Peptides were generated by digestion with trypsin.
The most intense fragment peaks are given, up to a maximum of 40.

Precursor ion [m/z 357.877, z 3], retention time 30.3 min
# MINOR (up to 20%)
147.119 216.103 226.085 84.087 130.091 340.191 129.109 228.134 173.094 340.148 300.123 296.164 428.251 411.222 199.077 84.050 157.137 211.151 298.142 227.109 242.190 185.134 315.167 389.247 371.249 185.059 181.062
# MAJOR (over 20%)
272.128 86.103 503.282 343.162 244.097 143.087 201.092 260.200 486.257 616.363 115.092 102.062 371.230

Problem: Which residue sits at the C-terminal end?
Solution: Residue: lysine (K).

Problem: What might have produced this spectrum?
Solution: AAEAIINELK
Estimated probability: 99%

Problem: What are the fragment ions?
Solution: 272.128 is b_3 | 503.282 is y_4 | 343.162 is b_4 | 244.097 is int. NE | 143.087 is b_2 | 201.092 is int. AE | 260.200 is y_2 | 486.257 is y_4-NH3 | 616.363 is y_5 | 115.092 is a_2 | 371.230 is y_3-H2O | 147.119 is y_1 | 216.103 is int. NE-CO | 226.085 is int. NE-H2O | 130.091 is y_1-NH3 | 228.134 is int. IN | 173.094 is int. AE-CO | 157.137 is int. AI-CO | 242.190 is y_2-H2O | 185.134 is int. AI | 315.167 is a_4 | 389.247 is y_3

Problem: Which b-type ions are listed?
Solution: b2, b3 and b4.

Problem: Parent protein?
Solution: Chaperonin GroEL (groEL, P42383, Helicobacter pylori), residues 122 to 131.

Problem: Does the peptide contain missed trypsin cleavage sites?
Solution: No.

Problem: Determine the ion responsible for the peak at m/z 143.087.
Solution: The peak at m/z 143.087 is assigned to b_2, which represents the first 2 residues (AA), charge 1+.